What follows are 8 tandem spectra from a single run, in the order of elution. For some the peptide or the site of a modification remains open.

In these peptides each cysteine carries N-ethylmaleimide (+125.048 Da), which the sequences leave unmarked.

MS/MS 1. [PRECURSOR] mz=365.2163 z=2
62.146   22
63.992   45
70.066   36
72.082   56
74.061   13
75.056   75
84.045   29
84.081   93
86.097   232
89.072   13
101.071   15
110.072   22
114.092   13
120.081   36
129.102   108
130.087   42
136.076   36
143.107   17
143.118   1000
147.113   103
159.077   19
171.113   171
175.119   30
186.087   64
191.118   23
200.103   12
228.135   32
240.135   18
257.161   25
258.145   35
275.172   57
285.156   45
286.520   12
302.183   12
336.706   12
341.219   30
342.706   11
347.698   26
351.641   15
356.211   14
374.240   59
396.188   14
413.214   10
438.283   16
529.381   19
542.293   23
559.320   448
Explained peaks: y1 (147.113); y2 (275.172); y3 (374.240); y5 (559.320); y6²⁺ (336.706); b2 (171.113); b3 (228.135); y1-H2O (129.102); y1-NH3 (130.087); y2-H2O (257.161); y2-NH3 (258.145); y5-NH3 (542.293); a2 (143.118); p-H2O²⁺ (356.211); internal GQ (186.087); internal GQV (285.156); internal GQVQ (413.214); V immonium (72.082); Q-NH3 immonium (84.045); K-NH3 immonium (84.081); L/I immonium (86.097); Q immonium (101.071)
Peptide candidates:
* GIGQVQK (0.85)

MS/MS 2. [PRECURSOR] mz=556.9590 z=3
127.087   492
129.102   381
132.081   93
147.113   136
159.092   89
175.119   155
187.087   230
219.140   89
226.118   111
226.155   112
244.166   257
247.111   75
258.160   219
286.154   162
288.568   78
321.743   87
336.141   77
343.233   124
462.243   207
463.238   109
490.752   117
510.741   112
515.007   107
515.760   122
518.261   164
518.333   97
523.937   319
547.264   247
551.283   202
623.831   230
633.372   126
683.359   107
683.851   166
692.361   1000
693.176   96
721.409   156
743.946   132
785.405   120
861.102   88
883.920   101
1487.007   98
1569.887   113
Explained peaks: y1 (147.113); y2 (244.166); y5 (633.372); y10²⁺ (623.831); y11²⁺ (692.361); y12²⁺ (785.405); y12³⁺ (523.937); b2 (286.154); y1-H2O (129.102); y2-H2O (226.155); y11-H2O²⁺ (683.359); y11-NH3²⁺ (683.851); a2 (258.160); p-NH3³⁺ (551.283); W immonium (159.092)
Peptide candidates:
* VWHKQDNQFNKPK (0.95)

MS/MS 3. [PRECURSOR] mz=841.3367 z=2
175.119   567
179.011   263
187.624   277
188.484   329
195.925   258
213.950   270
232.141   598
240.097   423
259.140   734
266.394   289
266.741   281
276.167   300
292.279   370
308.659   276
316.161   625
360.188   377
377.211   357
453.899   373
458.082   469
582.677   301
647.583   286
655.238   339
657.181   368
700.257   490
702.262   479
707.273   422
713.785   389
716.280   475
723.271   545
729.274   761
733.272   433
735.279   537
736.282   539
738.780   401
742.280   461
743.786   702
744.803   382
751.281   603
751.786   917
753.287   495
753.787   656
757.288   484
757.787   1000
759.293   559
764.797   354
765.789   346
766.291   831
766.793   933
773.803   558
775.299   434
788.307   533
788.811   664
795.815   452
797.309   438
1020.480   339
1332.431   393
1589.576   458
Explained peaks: no ion series assigned
Peptide candidates: no reliable match

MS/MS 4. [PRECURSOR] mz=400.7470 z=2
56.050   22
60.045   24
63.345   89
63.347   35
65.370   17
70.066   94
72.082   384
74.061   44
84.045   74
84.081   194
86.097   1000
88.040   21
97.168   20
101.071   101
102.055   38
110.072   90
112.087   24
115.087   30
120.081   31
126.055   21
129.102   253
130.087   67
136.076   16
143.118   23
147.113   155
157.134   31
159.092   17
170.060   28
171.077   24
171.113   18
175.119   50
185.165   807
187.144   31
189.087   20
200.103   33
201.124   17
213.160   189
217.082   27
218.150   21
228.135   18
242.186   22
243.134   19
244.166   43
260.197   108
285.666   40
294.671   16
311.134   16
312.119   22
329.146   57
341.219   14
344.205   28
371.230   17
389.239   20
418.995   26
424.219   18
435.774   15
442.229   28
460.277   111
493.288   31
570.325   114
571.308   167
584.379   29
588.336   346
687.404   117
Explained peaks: y1 (147.113); y2 (260.197); y3 (389.239); y4 (460.277); y5 (588.336); y5²⁺ (294.671); y6 (687.404); y6²⁺ (344.205); b2 (213.160); b3 (341.219); y1-H2O (129.102); y1-NH3 (130.087); y2-H2O (242.186); y3-H2O (371.230); y5-H2O (570.325); y5-NH3 (571.308); y5-H2O²⁺ (285.666); a2 (185.165); internal QA (200.103); internal VQ (228.135); internal EL (243.134); internal QAE-H2O (311.134); internal QAE (329.146); internal QAEL (442.229); V immonium (72.082); E-H2O immonium (84.045); K-NH3 immonium (84.081); L/I immonium (86.097); Q immonium (101.071); E immonium (102.055)
Peptide candidates:
* LVQAELK (0.95)

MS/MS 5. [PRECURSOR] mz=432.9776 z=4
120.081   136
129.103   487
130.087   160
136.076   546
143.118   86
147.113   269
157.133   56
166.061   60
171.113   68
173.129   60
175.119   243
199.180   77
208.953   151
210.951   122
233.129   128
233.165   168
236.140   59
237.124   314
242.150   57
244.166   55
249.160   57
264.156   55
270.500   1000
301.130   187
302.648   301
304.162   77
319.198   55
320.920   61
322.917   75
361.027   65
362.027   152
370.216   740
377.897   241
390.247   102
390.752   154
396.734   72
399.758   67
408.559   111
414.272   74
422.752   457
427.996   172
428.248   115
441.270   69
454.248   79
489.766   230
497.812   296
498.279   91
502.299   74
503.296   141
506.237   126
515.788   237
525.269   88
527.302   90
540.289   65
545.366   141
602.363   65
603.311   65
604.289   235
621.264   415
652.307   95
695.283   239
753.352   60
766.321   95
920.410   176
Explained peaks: y1 (175.119); y6³⁺ (270.500); y8²⁺ (498.279); y9³⁺ (370.216); y10³⁺ (408.559); b4 (506.237); b5 (621.264); b8 (920.410); y6-NH3²⁺ (396.734); y7-NH3²⁺ (454.248); y8-NH3²⁺ (489.766); internal QRR (441.270); F immonium (120.081)
Peptide candidates:
* RFSDDIADQRRPPR (0.60)

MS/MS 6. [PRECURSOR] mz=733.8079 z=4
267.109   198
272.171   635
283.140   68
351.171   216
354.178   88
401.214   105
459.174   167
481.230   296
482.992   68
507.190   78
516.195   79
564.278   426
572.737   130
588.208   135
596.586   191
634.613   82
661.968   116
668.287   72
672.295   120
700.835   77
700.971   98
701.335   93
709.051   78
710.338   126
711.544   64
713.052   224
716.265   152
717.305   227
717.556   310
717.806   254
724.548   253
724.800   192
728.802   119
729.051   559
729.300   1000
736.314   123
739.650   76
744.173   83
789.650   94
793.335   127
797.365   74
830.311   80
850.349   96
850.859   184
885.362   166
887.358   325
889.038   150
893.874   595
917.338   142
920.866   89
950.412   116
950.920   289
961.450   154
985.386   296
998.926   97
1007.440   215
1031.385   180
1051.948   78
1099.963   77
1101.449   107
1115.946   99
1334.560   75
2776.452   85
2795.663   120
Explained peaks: no ion series assigned
Peptide candidates: unassigned

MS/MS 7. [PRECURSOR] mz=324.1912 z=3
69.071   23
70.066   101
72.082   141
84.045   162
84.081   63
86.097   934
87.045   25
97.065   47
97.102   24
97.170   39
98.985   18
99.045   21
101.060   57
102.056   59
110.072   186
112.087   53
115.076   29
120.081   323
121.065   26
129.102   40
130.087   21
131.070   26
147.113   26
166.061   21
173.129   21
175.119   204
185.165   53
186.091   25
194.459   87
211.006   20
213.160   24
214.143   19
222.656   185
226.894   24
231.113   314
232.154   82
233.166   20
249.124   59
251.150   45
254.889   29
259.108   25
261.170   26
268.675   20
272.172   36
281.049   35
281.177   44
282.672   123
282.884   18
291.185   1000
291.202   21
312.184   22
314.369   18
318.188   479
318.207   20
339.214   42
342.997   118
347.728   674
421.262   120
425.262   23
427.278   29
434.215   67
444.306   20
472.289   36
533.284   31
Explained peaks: y1 (175.119); y3 (444.306); y3²⁺ (222.656); y4²⁺ (291.185); y4³⁺ (194.459); y5²⁺ (347.728); y5³⁺ (232.154); y6²⁺ (421.262); y6³⁺ (281.177); y3-NH3 (427.278); y3-NH3²⁺ (214.143); y4-NH3²⁺ (282.672); y5-NH3²⁺ (339.214); b2-H2O (259.108); a1 (102.056); a2 (249.124); p-H2O³⁺ (318.188); internal LH (251.150); E-H2O immonium (84.045); L/I immonium (86.097); H immonium (110.072); R-NH3 immonium (112.087); F immonium (120.081)
Peptide candidates:
* EFLHLRR (0.85)

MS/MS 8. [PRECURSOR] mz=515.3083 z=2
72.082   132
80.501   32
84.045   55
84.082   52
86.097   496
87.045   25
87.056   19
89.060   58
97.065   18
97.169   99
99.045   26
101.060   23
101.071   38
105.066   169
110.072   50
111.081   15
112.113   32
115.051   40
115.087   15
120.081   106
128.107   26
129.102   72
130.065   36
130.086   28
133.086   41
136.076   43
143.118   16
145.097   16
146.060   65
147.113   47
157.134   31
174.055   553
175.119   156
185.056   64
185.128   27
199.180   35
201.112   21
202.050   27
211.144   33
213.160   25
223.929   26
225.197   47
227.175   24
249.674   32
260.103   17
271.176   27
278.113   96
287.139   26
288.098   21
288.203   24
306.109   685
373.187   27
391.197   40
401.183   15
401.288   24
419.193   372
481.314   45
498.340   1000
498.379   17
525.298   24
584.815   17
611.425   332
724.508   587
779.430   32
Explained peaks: y1 (175.119); y2 (288.203); y3 (401.288); y4 (498.340); y4²⁺ (249.674); y5 (611.425); b3 (419.193); y2-NH3 (271.176); y4-NH3 (481.314); b3-H2O (401.183); a3 (391.197); L/I immonium (86.097)
Peptide candidates:
* MRMIPIIR (0.45)

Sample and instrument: Sample: Drosophila melanogaster. Experimental condition: strain: S2R+; material: cells; genotype: control knockdown (lacZ dsRNA). The sample was digested using trypsin. Recorded with HCD fragmentation (instrument: Q Exactive Plus).